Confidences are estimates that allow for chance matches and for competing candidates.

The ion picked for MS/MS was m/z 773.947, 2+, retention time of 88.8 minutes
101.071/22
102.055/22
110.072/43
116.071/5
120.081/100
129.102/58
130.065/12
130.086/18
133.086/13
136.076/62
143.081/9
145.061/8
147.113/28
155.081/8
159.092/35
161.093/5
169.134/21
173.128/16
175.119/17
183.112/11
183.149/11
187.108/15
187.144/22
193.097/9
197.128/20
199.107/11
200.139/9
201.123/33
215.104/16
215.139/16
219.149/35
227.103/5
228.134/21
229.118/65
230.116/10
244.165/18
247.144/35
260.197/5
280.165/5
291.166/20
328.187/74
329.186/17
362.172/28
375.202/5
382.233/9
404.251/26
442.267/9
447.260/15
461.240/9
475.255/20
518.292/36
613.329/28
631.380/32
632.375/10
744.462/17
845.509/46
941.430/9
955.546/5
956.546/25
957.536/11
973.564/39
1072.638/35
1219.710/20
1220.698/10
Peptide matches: {"IDVFVQTLLNLGSK": "99%"}
Modified residues: none
Formula: C71H119N17O21
Explained intensity: 68%
Protein: Nuclear cap-binding protein subunit 1 (Cbp80, Q7K4N3)
Taxon: Drosophila melanogaster
Observed mass: 1545.879 Da
Order not shown by the fragments: I1-D2, G12-S13
Peak labels:
147.113 → y1+
291.166 → y3+
404.251 → y4+
518.292 → y5+
631.380 → y6+
744.462 → y7+
845.509 → y8+
973.564 → y9+
1072.638 → y10+
1219.710 → y11+
229.118 → b2+
328.187 → b3+
475.255 → b4+
129.102 → y1-H2O+
130.086 → y1-NH3+
956.546 → y9-NH3+
201.123 → a2+
447.260 → a4+
145.061 → internal GS
187.108 → internal DV-CO
187.144 → internal TL-CO
197.128 → internal TL-H2O
200.139 → internal VQ-CO
215.104 → internal DV
215.139 → internal TL
219.149 → internal VF-CO
228.134 → internal VQ
247.144 → internal VF
362.172 → internal DVF
375.202 → internal FVQ
442.267 → internal VQTL
461.240 → internal DVFV
101.071 → Imm-Q
120.081 → Imm-F

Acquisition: The sample comes from Drosophila melanogaster. Proteolytic enzyme: trypsin. Fragmentation: HCD; instrument: Q Exactive.